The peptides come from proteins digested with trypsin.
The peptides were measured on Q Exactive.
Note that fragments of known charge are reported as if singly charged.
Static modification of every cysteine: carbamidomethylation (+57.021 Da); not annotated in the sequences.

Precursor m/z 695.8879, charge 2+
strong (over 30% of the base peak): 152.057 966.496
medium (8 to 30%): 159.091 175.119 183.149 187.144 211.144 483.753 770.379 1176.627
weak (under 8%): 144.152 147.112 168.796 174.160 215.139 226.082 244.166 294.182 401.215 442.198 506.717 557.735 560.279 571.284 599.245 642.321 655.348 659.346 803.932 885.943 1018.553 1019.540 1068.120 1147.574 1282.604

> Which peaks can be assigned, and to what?
ion	m/z
y1+	175.119
int(PI-CO)	183.149
a2+	187.144
int(PI)	211.144
b2+	215.139
b3-H2O+	294.182
y9++	483.753
y5+	571.284
y6+	642.321
y7+	770.379
y9+	966.496
y11+	1176.627

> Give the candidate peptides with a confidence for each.
  ITPIPVQAPSPN[Deamidated]R (95%)

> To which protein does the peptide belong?
AT-rich interactive domain-containing protein arid-1 (arid-1, A0A0K3AXH1), residues 615 to 627.